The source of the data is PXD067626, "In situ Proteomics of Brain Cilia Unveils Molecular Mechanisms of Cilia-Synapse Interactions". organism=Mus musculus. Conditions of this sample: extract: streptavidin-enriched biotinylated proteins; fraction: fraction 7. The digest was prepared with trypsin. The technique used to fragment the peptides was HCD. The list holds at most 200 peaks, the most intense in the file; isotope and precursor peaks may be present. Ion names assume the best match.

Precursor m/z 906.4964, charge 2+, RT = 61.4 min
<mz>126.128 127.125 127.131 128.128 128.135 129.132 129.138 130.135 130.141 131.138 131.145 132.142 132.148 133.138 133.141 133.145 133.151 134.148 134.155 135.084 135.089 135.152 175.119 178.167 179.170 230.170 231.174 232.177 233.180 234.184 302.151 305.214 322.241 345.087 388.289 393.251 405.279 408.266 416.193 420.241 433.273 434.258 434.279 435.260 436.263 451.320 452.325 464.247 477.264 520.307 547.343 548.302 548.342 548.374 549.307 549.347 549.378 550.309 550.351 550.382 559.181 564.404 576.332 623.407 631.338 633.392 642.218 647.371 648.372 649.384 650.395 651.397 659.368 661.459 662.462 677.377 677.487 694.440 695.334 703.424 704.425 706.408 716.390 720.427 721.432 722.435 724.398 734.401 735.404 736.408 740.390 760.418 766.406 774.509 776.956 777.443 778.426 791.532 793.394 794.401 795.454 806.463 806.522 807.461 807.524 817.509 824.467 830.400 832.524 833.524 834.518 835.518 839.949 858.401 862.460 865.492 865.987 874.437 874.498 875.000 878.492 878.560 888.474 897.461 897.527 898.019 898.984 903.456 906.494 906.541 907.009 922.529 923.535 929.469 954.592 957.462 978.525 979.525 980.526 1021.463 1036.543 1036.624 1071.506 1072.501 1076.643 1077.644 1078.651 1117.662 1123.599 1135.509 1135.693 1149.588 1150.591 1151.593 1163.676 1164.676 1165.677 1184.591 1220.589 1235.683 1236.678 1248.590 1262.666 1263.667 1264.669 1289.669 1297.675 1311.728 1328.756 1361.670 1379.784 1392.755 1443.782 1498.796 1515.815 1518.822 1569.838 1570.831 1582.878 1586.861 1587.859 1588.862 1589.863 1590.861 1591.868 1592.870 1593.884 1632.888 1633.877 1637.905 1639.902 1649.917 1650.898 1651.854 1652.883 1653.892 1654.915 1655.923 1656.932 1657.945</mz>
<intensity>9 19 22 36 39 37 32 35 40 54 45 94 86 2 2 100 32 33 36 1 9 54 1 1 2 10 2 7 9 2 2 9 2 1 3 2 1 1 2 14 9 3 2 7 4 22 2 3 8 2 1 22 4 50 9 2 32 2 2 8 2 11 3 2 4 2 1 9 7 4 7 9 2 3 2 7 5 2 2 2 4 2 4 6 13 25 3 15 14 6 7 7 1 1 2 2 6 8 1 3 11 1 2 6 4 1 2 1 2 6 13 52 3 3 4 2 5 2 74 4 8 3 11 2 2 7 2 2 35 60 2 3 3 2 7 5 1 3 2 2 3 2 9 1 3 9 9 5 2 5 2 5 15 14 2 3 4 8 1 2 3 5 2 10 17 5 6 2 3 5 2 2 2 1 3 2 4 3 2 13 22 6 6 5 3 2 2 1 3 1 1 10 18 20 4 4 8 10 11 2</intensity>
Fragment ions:
ion	m/z
y(1) +K[+304.2071]	451.320
y(2) +L	564.404
y(3) +L	677.487
y(4) +N	791.532
y(5) +Y	954.592
y(6) +Y	1117.662
y(8) +QM[+15.9949]	1392.755
b(1) +[+304.2071]-D	420.241
b(2) +Q	548.302
b(3) +M[+15.9949]	695.334
b(4) +Y	858.401
b(5) +Y	1021.463
b(6) +N	1135.509
b(7) +L	1248.590
b(8) +L	1361.670
y(4)-NH3	774.509
y(8)-CH4SO	1328.756
b(3)-CH4SO	631.338
b(4)-CH4SO	794.401
b(5)-CH4SO	957.462
b(6)-CH4SO	1071.506
b(7)-CH4SO	1184.591
b(8)-CH4SO	1297.675
a(2)	520.307
a(4)	830.400
a(7)	1220.589
parent-CH4SO 2+	874.498
parent 2+	906.494
tag ion	305.214
reporter	126.128
reporter	127.125
reporter	127.131
reporter	128.128
reporter	128.135
reporter	129.132
reporter	129.138
reporter	130.135
reporter	130.141
reporter	131.138
reporter	131.145
reporter	132.142
reporter	132.148
reporter	133.138
reporter	133.141
reporter	133.145
reporter	133.151
reporter	134.148
reporter	134.155
reporter	135.152
y(1) isotope	452.325
b(2) isotope	549.307
b(2) 2nd isotope	550.309
parent-CH4SO 2+ isotope	875.000
b(6)-CH4SO isotope	1072.501
Top hit: [+304.2071]-DQM[+15.9949]YYNLLK[+304.2071]
Probability: 0.99
Other possibilities: none in contention
Mods: a TMTpro tag on the N-terminus, oxidation on M3 and a TMTpro tag on K9
Elemental formula: C70[13C]14H132N14[15N]4O23S
Calculated monoisotopic mass: 1810.9785 Da
Mass error: -0.1 ppm
Share of listed intensity explained: 55%
Bonds covered: 8 of 8
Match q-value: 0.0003
From protein: Leucine-rich PPR motif-containing protein, mitochondrial (Lrpprc, Q6PB66)
Taxon: Mus musculus
Precursor neutral mass: 1810.978 Da
Residues the ladder does not order: none